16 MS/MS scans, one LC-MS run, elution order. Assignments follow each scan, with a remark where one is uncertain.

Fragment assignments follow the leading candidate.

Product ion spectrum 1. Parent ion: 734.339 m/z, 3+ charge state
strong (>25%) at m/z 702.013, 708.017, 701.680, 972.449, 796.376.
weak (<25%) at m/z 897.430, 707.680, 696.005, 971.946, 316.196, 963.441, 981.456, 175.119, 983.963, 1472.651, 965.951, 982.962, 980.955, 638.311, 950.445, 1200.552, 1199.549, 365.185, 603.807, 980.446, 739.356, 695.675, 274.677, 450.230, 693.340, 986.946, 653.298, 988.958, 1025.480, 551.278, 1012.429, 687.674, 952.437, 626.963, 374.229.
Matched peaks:
* 175.12 = y1
* 450.23 = y4
* 551.28 = y5
* 638.31 = y6
* 739.36 = y7
* 796.38 = y8
* 897.43 = y9
* 1025.48 = y10
* 1199.55 = y12
* 1472.65 = y15
* 274.68 = b2++
* 365.19 = b3++
* 316.20 = b3-H3PO4++
* 603.81 = b9-H3PO4++
* 701.68 = precursor-H3PO4+++
* 1200.55 = y12 M+1
Candidate sequences:
1) [TMTpro]-SRT[Phospho]GSESSQTGTSTTSSR (75%)
2) [TMTpro]-S[Phospho]RTGSESSQTGTSTTSSR (20%)
These differ only in where the modification sits.

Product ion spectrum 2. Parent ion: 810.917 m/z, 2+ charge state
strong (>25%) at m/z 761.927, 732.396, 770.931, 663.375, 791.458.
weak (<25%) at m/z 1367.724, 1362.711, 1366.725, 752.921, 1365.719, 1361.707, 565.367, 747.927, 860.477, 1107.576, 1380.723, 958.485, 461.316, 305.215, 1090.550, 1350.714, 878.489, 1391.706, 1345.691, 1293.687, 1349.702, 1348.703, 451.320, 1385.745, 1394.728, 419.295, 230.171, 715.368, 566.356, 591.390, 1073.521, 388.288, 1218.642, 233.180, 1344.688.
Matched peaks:
* 451.32 = y1
* 565.37 = y2
* 791.46 = y4
* 461.32 = b1
* 663.38 = b3
* 860.48 = y5-H3PO4
* 732.40 = b4-H3PO4
* 958.49 = b6-H3PO4
* 761.93 = precursor-H3PO4++
* 305.22 = intact tag
Candidate sequences:
1) [TMTpro]-RSDS[Phospho]PENK[TMTpro] (98%)

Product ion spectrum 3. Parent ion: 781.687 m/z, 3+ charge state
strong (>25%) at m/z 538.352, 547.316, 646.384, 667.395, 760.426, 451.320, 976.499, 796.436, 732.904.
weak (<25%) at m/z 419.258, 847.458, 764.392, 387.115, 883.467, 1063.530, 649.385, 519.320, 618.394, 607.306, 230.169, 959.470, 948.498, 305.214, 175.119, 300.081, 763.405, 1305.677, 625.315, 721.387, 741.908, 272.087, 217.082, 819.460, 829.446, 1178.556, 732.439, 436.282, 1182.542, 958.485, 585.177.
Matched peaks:
* 451.32 = y1
* 538.35 = y2
* 667.40 = y3
* 796.44 = y4
* 883.47 = y5
* 419.26 = b1
* 547.32 = b2
* 646.38 = b3
* 760.43 = b4
* 847.46 = b5
* 976.50 = b6
* 1063.53 = b7
* 1178.56 = b8
* 649.39 = y3-H2O
* 1182.54 = y8-H3PO4
* 829.45 = b5-H2O
* 958.49 = b6-H2O
* 959.47 = b6-NH3
* 519.32 = a2
* 618.39 = a3
* 819.46 = a5
* 217.08 = internal-SE
* 305.21 = intact tag
Candidate sequences:
1) [TMTpro]-NQVNSESDS[Phospho]DSEESK[TMTpro] (95%)

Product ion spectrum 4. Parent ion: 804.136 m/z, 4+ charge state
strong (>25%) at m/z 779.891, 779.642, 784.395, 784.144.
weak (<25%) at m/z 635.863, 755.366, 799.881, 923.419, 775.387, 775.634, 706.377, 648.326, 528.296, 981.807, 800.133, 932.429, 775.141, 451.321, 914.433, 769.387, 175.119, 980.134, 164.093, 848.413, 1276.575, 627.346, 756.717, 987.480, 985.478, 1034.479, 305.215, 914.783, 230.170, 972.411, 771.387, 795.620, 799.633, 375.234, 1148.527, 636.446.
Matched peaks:
* 175.12 = y1
* 375.23 = y3
* 648.33 = y6
* 848.41 = y8
* 1034.48 = y10
* 1148.53 = y11
* 1276.58 = y13
* 972.41 = y18++
* 635.86 = b9++
* 923.42 = y18-H3PO4++
* 627.35 = b9-NH3++
* 779.64 = precursor-H3PO4++++
* 799.63 = precursor-H2O++++
* 799.88 = precursor-NH3++++
* 305.22 = intact tag
* 779.89 = precursor-H3PO4++++ M+1
* 800.13 = precursor-NH3++++ M+1
Candidate sequences:
1) [TMTpro]-RRPGAALEDSRS[Phospho]QEGANGEAESGELSR (60%)
2) [TMTpro]-RRPGAALEDS[Phospho]RSQEGANGEAESGELSR (30%)
These differ only in where the modification sits.

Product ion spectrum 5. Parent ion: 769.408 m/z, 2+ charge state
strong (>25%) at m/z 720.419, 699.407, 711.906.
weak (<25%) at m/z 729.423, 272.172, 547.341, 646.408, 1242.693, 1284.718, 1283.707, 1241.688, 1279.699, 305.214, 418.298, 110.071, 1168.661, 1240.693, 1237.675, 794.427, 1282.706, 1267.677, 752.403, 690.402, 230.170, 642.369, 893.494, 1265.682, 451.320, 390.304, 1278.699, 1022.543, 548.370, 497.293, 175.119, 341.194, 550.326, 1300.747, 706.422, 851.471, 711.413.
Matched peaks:
* 175.12 = y1
* 272.17 = y2
* 418.30 = b1
* 547.34 = b2
* 646.41 = b3
* 550.33 = b7++
* 341.19 = y3-H3PO4
* 497.29 = y4-H3PO4
* 794.43 = y7-H3PO4
* 893.49 = y8-H3PO4
* 1022.54 = y9-H3PO4
* 1168.66 = b8-H3PO4
* 390.30 = a1
* 720.42 = precursor-H3PO4++
* 305.21 = intact tag
Candidate sequences:
1) [TMTpro]-LEVPAERS[Phospho]PR (99%)

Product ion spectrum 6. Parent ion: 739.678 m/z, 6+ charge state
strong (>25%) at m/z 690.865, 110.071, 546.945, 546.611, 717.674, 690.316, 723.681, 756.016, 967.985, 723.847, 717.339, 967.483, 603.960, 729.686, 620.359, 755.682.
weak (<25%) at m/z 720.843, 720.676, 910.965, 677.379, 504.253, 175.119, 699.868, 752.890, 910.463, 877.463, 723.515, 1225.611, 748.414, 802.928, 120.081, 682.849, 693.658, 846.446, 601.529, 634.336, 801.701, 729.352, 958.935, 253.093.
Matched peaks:
* 175.12 = y1
* 504.25 = y5
* 690.32 = y7
* 546.61 = y12+++
* 603.96 = y14+++
* 693.66 = y17+++
* 717.34 = y18+++
* 755.68 = y19+++
* 620.36 = b3
* 677.38 = b4
* 748.41 = b5
* 877.46 = b6
* 634.34 = b9++
* 752.89 = b12-H3PO4++
* 910.46 = b15-H3PO4++
* 967.48 = b16-H3PO4++
* 253.09 = internal-HD
* 110.07 = H immonium
* 120.08 = F immonium
* 546.95 = y12+++ M+1
* 717.67 = y18+++ M+1
* 756.02 = y19+++ M+1
* 910.97 = b15-H3PO4++ M+1
* 967.99 = b16-H3PO4++ M+1
Candidate sequences:
1) [TMTpro]-SLDGAEFSRPAS[Phospho]VSENHDAGPDGDK[TMTpro]RDEDGESGGQR (65%)
2) [TMTpro]-SLDGAEFSRPASVS[Phospho]ENHDAGPDGDK[TMTpro]RDEDGESGGQR (10%)
3) [TMTpro]-SLDGAEFS[Phospho]RPASVSENHDAGPDGDK[TMTpro]RDEDGESGGQR (10%)
These differ only in where the modification sits.

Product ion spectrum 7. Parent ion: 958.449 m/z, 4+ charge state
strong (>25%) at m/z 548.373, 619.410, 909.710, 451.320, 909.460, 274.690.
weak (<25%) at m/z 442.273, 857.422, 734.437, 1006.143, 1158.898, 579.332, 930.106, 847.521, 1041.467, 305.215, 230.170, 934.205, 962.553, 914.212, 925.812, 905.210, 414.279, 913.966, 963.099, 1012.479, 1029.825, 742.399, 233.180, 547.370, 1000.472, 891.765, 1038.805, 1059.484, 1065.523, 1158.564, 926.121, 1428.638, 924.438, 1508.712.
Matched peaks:
* 451.32 = y1
* 548.37 = y2
* 274.69 = y2++
* 619.41 = y3
* 734.44 = y4
* 847.52 = y5
* 962.55 = y6
* 442.27 = b1
* 579.33 = b2
* 742.40 = b3
* 857.42 = b4
* 1059.48 = b6
* 1041.47 = b6-H2O
* 414.28 = a1
* 305.22 = intact tag
Candidate sequences:
1) [TMTpro]-HHYDSDEK[TMTpro]S[Phospho]ET[Phospho]RENGVTDDLDAPK[TMTpro] (35%)
2) [TMTpro]-HHYDS[Phospho]DEK[TMTpro]S[Phospho]ETRENGVTDDLDAPK[TMTpro] (20%)
3) [TMTpro]-HHYDSDEK[TMTpro]S[Phospho]ETRENGVT[Phospho]DDLDAPK[TMTpro] (20%)
4) [TMTpro]-HHYDS[Phospho]DEK[TMTpro]SET[Phospho]RENGVTDDLDAPK[TMTpro] (10%)
These differ only in where the modification sits.

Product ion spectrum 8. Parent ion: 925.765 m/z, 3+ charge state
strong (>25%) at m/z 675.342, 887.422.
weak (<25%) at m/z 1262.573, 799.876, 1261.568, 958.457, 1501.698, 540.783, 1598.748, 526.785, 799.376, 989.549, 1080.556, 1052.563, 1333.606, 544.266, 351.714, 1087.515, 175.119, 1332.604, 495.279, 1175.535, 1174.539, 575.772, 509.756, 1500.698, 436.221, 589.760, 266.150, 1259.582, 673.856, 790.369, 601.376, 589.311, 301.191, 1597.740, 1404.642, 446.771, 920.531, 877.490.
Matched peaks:
* 175.12 = y1
* 675.34 = y7
* 790.37 = y8
* 887.42 = y9
* 958.46 = y10
* 1174.54 = y12
* 1261.57 = y13
* 1332.60 = y14
* 1500.70 = y16
* 1597.74 = y17
* 799.38 = y17++
* 436.22 = b5++
* 509.76 = b6++
* 601.38 = b3-H3PO4
* 301.19 = b3-H3PO4++
* 351.71 = b4-H3PO4++
* 920.53 = b6-H3PO4
* 1080.56 = b7-H3PO4
* 540.78 = b7-H3PO4++
* 589.31 = b8-H3PO4++
* 266.15 = internal-PPA
* 799.88 = y17++ M+1
* 1175.54 = y12 M+1
* 1262.57 = y13 M+1
* 1333.61 = y14 M+1
Candidate sequences:
1) [TMTpro]-RAS[Phospho]TAFC[Carbamidomethyl]PPAASSEAPDGPSSTAR (95%)

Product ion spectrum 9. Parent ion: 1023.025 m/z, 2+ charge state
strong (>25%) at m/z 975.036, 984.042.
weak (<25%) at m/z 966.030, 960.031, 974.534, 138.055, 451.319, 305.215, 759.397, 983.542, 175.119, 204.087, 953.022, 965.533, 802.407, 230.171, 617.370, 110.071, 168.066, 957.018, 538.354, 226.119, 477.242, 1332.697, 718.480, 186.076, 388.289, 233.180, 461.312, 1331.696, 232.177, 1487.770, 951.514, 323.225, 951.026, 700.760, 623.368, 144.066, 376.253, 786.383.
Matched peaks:
* 175.12 = y1
* 477.24 = y4
* 802.41 = y7
* 461.31 = b1
* 617.37 = b3-H3PO4
* 305.22 = intact tag
Candidate sequences:
1) [TMTpro]-RSS[Phospho]GTSGLLPVEQSSR (40%)
2) [TMTpro]-RS[Phospho]SGTSGLLPVEQSSR (35%)
3) [TMTpro]-RSSGTS[Phospho]GLLPVEQSSR (10%)
4) [TMTpro]-RSSGT[Phospho]SGLLPVEQSSR (5%)
These differ only in where the modification sits.

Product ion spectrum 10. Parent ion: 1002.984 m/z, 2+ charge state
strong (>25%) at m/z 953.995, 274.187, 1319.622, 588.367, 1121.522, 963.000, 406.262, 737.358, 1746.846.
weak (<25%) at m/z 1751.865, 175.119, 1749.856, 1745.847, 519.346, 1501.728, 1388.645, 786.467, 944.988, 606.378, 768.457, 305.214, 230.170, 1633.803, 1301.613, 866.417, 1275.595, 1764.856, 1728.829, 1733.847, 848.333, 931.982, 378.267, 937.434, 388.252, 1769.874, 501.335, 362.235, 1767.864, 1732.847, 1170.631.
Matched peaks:
* 175.12 = y1
* 274.19 = y2
* 737.36 = y6
* 937.43 = y8
* 1121.52 = y10
* 1319.62 = y12
* 406.26 = b1
* 519.35 = b2
* 1301.61 = y12-H2O
* 1388.65 = y13-H3PO4
* 1501.73 = y14-H3PO4
* 501.34 = b2-H2O
* 588.37 = b3-H3PO4
* 786.47 = b5-H3PO4
* 1170.63 = b9-H3PO4
* 1633.80 = b13-H3PO4
* 378.27 = a1
* 954.00 = precursor-H3PO4++
* 305.21 = intact tag
Candidate sequences:
1) [TMTpro]-TLS[Phospho]PTPSAEGYQDVR (60%)
2) [TMTpro]-TLSPT[Phospho]PSAEGYQDVR (35%)
These differ only in where the modification sits.

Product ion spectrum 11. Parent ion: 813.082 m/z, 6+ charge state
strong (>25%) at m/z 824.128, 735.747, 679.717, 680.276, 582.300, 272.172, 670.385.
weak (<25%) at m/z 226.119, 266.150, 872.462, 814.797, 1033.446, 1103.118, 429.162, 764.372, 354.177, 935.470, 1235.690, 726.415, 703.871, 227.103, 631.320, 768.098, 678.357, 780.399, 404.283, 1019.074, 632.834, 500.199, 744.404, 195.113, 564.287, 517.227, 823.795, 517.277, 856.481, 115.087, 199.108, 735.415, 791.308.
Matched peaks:
* 272.17 = y2
* 680.28 = y6
* 1033.45 = y9
* 517.23 = y9++
* 404.28 = b1
* 670.39 = b3
* 632.83 = b8++
* 703.87 = b10++
* 1019.07 = b13++
* 679.72 = b13+++
* 1103.12 = b15++
* 735.75 = b15+++
* 768.10 = b16+++
* 1235.69 = b18++
* 824.13 = b18+++
* 856.48 = b19+++
* 582.30 = y6-H3PO4
* 791.31 = y7-NH3
* 935.47 = y9-H3PO4
* 195.11 = internal-PP
* 199.11 = internal-PT
* 226.12 = internal-PQ
* 227.10 = internal-EP
* 266.15 = internal-PAP
* 354.18 = internal-PQQ
* 429.16 = internal-PESD
* 500.20 = internal-PESDA
* 517.28 = internal-PPPPQ
* 631.32 = internal-PPPPQN
* 678.36 = internal-PPQNLQ
Candidate sequences:
1) [TMTpro]-VHEPPREDAAPTK[TMTpro]PAPPAPPPPQNLQPESDAPQQPGSS[Phospho]PR (85%)
2) [TMTpro]-VHEPPREDAAPTK[TMTpro]PAPPAPPPPQNLQPESDAPQQPGS[Phospho]SPR (5%)
These differ only in where the modification sits.

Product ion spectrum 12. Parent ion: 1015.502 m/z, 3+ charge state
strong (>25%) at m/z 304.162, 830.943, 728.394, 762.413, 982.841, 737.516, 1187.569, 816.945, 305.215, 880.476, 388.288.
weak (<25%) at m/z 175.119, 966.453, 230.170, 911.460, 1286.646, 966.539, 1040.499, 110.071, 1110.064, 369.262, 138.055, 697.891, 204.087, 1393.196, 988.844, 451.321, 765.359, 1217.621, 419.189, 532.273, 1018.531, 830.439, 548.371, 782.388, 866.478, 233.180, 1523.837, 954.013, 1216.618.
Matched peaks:
* 175.12 = y1
* 304.16 = y2
* 419.19 = y3
* 532.27 = y4
* 728.39 = y6
* 737.52 = b1
* 369.26 = b1++
* 697.89 = b8++
* 762.41 = b9++
* 830.94 = b10++
* 880.48 = b11++
* 954.01 = b12++
* 1018.53 = b13++
* 911.46 = y8-H3PO4
* 1040.50 = y9-H3PO4
* 1187.57 = y10-H3PO4
* 1286.65 = y11-H3PO4
* 1110.06 = b15-H3PO4++
* 982.84 = precursor-H3PO4+++
* 110.07 = H immonium
* 305.22 = intact tag
Candidate sequences:
1) [TMTpro]-K[TMTpro]PSTEGGEEHVFENS[Phospho]PVLDER (99%)

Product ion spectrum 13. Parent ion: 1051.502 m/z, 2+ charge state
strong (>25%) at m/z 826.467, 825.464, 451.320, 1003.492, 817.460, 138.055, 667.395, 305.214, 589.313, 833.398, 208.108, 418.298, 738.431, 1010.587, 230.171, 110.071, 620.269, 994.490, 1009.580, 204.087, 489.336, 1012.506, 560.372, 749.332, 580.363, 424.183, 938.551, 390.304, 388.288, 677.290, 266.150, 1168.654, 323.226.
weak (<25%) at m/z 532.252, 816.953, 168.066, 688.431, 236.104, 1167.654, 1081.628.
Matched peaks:
* 451.32 = y1
* 580.36 = y2
* 667.40 = y3
* 738.43 = y4
* 825.46 = y5
* 938.55 = y6
* 1009.58 = y7
* 1167.65 = y9
* 266.15 = internal-PPA
* 305.21 = intact tag
* 826.47 = y5 M+1
* 1010.59 = y7 M+1
* 1168.65 = y9 M+1
Candidate sequences:
1) [Acetyl]-SSSS[Phospho]PPAGAASAAISASEK[TMTpro] (65%)
2) [Acetyl]-SSS[Phospho]SPPAGAASAAISASEK[TMTpro] (10%)
3) [Acetyl]-S[Phospho]SSSPPAGAASAAISASEK[TMTpro] (10%)
4) [Acetyl]-SS[Phospho]SSPPAGAASAAISASEK[TMTpro] (5%)
These differ only in where the modification sits.

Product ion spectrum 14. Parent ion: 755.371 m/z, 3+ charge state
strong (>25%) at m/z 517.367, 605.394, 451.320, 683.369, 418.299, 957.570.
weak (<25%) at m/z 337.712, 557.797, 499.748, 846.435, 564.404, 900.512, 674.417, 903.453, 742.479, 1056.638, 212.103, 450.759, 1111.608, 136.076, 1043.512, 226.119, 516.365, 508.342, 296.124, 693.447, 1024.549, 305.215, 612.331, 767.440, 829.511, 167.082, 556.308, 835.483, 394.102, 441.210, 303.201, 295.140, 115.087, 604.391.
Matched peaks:
* 451.32 = y1
* 564.40 = y2
* 693.45 = y3
* 1024.55 = y6
* 612.33 = b3
* 683.37 = b4
* 846.44 = b5
* 903.45 = b6
* 1043.51 = b8-H3PO4
* 136.08 = Y immonium
* 305.22 = intact tag
Candidate sequences:
1) [TMTpro]-YSGAYGAS[Phospho]VSDEELK[TMTpro] (98%)

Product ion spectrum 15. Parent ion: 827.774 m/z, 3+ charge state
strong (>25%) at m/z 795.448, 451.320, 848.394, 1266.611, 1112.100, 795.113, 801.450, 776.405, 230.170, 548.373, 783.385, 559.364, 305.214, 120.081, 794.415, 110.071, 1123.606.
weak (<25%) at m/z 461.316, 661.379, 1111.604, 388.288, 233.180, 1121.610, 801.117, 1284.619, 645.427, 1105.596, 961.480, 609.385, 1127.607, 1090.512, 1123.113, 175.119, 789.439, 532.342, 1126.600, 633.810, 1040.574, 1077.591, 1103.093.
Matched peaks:
* 451.32 = y1
* 559.36 = y4++
* 461.32 = b1
* 795.45 = y8-H2O++
* 661.38 = b3-H3PO4
* 776.41 = b4-H3PO4
* 1266.61 = b8-H3PO4
* 633.81 = b8-H3PO4++
* 795.11 = precursor-H3PO4+++
* 120.08 = F immonium
* 305.21 = intact tag
Candidate sequences:
1) [TMTpro]-RMS[Phospho]DEFVDSFK[TMTpro]K[TMTpro] (85%)

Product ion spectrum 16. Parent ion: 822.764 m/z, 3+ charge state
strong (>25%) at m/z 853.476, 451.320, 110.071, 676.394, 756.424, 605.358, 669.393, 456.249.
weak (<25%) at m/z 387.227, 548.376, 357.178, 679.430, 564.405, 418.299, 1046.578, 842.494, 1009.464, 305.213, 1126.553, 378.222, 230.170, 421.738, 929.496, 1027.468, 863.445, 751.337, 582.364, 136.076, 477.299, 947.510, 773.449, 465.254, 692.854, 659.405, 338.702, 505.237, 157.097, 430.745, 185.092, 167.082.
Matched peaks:
* 451.32 = y1
* 582.36 = y2
* 669.39 = y3
* 756.42 = y4
* 853.48 = y5
* 418.30 = b1
* 659.41 = b4-H3PO4
* 773.45 = b5-H3PO4
* 947.51 = b7-H3PO4
* 1027.47 = b7-H2O
* 1046.58 = b8-H3PO4
* 1126.55 = b8-H2O
* 157.10 = internal-PS-CO
* 167.08 = internal-PS-H2O
* 185.09 = internal-PS
* 357.18 = internal-LGAD
* 305.21 = intact tag
Candidate sequences:
1) [TMTpro]-LAS[Phospho]TNSSVLGADLPSSMK[TMTpro] (55%)
2) [TMTpro]-LAST[Phospho]NSSVLGADLPSSMK[TMTpro] (40%)
These differ only in where the modification sits.

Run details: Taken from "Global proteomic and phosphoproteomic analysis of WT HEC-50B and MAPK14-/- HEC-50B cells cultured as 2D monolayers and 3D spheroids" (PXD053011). The sample under study is from Homo sapiens. Sample details: strain: HEC-50B; material: cells; time: 12 days culture; extract: phosphopeptides (Fe-NTA enrichment); mixed conditions: wild type and MAPK14 knockout, 2D monolayer and 3D spheroid; fraction: 4. Enzyme used for proteolysis: trypsin. Which instrument and fragmentation? Orbitrap Exploris 480 and HCD.